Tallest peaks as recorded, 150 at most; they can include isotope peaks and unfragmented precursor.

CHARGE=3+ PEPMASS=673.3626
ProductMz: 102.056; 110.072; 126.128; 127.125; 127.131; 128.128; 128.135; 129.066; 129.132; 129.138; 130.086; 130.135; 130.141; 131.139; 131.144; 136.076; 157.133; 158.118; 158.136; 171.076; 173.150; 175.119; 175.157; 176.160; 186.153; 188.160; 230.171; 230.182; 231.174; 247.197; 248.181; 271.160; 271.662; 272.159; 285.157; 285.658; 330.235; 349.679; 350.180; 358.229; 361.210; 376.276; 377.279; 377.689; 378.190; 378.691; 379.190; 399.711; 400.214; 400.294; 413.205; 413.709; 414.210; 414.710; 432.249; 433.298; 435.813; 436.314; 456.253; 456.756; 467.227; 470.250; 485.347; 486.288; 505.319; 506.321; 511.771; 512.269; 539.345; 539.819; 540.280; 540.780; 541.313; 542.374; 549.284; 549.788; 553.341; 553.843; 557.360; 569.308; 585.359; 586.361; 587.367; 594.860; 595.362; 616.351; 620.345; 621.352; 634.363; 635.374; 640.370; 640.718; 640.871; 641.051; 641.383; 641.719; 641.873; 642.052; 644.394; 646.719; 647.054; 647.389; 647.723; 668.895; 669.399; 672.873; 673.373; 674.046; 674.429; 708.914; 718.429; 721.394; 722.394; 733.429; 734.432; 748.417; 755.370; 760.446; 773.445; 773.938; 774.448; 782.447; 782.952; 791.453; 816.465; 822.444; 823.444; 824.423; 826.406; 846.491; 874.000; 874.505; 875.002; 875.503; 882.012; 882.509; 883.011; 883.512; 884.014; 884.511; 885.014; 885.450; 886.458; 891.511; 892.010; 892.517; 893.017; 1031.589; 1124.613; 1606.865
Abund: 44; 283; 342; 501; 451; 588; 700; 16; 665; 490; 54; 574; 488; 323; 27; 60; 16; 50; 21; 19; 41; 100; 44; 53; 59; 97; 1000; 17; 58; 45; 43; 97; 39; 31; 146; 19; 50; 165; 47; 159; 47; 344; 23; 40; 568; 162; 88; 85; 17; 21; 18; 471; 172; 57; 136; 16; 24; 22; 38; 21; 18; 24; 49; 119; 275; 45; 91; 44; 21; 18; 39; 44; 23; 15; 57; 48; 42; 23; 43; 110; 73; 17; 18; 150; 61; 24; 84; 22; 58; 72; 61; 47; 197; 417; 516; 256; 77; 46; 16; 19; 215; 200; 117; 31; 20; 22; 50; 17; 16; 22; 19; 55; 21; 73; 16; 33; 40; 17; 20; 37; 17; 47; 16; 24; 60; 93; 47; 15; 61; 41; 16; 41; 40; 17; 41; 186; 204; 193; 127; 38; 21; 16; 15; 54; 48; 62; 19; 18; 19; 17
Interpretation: (tmt)-MAHEGALTGVTTDQ(deam)K(tmt)
Reliability: firm, 99%
Modified residues: a TMT 6/10/11-plex tag on the N-terminus, deamidation on Q14 and a TMT 6/10/11-plex tag on K15 | Monoisotopic mass: 2017.0556 Da | Error: +5.1 ppm | Source protein: Titin (Ttn, A2ASS6) | Species: Mus musculus | Measured neutral mass: 2017.066 Da
Fragment ions:
- imm E, 102.056
- imm H, 110.072
- reporter ion, 126.128
- reporter ion, 127.125
- reporter ion, 127.131
- reporter ion, 128.128
- reporter ion, 128.135
- reporter ion, 129.132
- reporter ion, 129.138
- reporter ion, 130.135
- reporter ion, 130.141
- reporter ion, 131.139
- reporter ion, 131.144
- tag ion, 230.171
- tag ion iso1, 231.174
- internal LTG, 272.159
- b3(2+), 285.157
- b3(2+) iso1, 285.658
- b4(2+), 349.679
- b4(2+) iso1, 350.180
- b1, 361.210
- y1, 376.276
- y1 iso1, 377.279
- b5(2+), 378.190
- b5(2+) iso1, 378.691
- b5(2+) iso2, 379.190
- b6(2+), 413.709
- b6(2+) iso1, 414.210
- b6(2+) iso2, 414.710
- b2, 432.249
- b7(2+), 470.250
- y2, 505.319
- y2 iso1, 506.321
- b8-H2O(2+), 511.771
- b8-H2O(2+) iso1, 512.269
- b9-H2O(2+), 540.280
- b9-H2O(2+) iso1, 540.780
- a3, 541.313
- b9(2+), 549.284
- b9(2+) iso1, 549.788
- b3, 569.308
- y3, 620.345
- y3 iso1, 621.352
- y4, 721.394
- y4 iso1, 722.394
- b5, 755.370
- y5, 822.444
- y5 iso1, 823.444
- b6, 826.406

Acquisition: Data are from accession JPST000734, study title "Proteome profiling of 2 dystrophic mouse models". The sample derives from Mus musculus. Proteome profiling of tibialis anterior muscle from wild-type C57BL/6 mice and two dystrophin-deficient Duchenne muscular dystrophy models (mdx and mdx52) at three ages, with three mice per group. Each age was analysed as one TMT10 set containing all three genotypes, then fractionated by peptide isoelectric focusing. Conditions of this sample: strain: C57BL/6 background; material: tibialis anterior muscle; health: mixed: healthy and Duchenne muscular dystrophy models; time: 16 weeks of age; multiplexed genotypes: wild type, mdx, mdx52 (3 mice each); fraction: IEF fraction 63. The digestion used trypsin. Instrument: Q Exactive (fragmentation by HCD).